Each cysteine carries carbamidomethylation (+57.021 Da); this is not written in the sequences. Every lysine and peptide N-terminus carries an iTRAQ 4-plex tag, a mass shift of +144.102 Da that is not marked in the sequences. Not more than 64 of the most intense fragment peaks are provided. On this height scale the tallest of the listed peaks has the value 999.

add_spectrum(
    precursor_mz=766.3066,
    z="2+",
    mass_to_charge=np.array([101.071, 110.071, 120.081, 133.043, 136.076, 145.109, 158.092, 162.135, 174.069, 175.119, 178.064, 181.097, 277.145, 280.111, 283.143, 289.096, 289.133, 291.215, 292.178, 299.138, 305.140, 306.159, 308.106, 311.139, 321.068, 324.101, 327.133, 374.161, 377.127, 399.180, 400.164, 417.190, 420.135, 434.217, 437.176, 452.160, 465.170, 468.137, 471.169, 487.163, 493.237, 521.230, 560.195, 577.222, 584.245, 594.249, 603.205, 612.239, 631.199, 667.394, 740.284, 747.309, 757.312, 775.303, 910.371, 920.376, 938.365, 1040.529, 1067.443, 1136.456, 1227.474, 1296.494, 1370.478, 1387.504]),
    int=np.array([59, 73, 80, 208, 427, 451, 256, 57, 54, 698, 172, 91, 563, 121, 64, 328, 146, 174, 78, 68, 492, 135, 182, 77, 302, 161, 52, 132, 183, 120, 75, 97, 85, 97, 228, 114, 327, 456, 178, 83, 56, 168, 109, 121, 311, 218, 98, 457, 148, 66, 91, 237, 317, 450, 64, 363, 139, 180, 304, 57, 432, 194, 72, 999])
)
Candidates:
- CCFYYCQMR - very strong, 99%
Precursor error: -0.8 ppm; Cleavages seen: 8 of 8; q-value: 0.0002; From protein: WAP four-disulfide core domain protein 15A (Wfdc15a, Q8BH89); Residues: 63-71; Organism: Mus musculus; Order taken from the database: none
What each peak is:
175.119 → y1
306.159 → y2
434.217 → y3
594.249 → y4
757.312 → y5
920.376 → y6
1067.443 → y7
1227.474 → y8
305.140 → b1
465.170 → b2
612.239 → b3
775.303 → b4
938.365 → b5
158.092 → y1-NH3
289.133 → y2-NH3
417.190 → y3-NH3
577.222 → y4-NH3
740.284 → y5-NH3
277.145 → a1
437.176 → a2
584.245 → a3
747.309 → a4
910.371 → a5
280.111 → internal CF-CO
283.143 → internal FY-CO
289.096 → internal CQ
299.138 → internal YY-CO
308.106 → internal CF
311.139 → internal FY
324.101 → internal YC
327.133 → internal YY
420.135 → internal CQM
452.160 → internal YCQ
471.169 → internal CFY
487.163 → internal YYC
101.071 → imm(Q)
120.081 → imm(F)
133.043 → imm(C(cam))
136.076 → imm(Y)
145.109 → tag ion

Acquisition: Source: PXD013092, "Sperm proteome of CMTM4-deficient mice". In terms of species, the sample is from Mus musculus. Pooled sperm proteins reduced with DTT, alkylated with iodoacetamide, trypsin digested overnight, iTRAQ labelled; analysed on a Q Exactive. Experimental condition: material: sperm; itraq mix: Cmtm4 knockout and wild type. Digestion protease: trypsin. The peptides were measured on Q Exactive.